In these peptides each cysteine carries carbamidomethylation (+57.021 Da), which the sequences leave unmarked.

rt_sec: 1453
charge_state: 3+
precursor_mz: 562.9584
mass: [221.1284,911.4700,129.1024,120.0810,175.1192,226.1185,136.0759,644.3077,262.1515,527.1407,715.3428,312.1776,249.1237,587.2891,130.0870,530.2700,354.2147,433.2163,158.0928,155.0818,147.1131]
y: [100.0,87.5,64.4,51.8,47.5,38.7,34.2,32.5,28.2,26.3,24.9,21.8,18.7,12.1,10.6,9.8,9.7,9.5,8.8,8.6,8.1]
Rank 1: TFSSPQKPVAGGPGGSGR
Confidence: 0.90
Modified residues: none
Error: +2.9 ppm
Backbone bonds with an ion: 8 of 17
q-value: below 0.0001
Protein match: TBC domain-containing protein (BN1205_045410, V4ZGX3)
Position in protein: 590-607
Protein's organism: Toxoplasma gondii
Neutral mass: 1685.853 Da
Stretches of unproven order: T1-F2, S3-K7, P8-V9, G14-G17
Peaks accounted for: {"221.1284": "a2", "911.4700": "y11", "120.0810": "immonium F", "175.1192": "y1", "226.1185": "int(PQ)", "644.3077": "y8", "715.3428": "y9", "249.1237": "b2", "587.2891": "y7", "530.2700": "y6", "354.2147": "int(PQK)", "433.2163": "y5", "158.0928": "y1-NH3", "155.0818": "int(GP)"}

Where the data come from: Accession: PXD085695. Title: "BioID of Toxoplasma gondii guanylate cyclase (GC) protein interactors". Source species: Toxoplasma gondii RH. Conditions of this sample: strain: RH; material: tachyzoites (purified from human foreskin fibroblasts); treatment: biotin 160 µM; time: 18 h; medium: D10 medium on human foreskin fibroblasts; extract: streptavidin pull-down of biotinylated proteins, on-bead trypsin digest. For digestion, trypsin was used. Recorded on Q Exactive.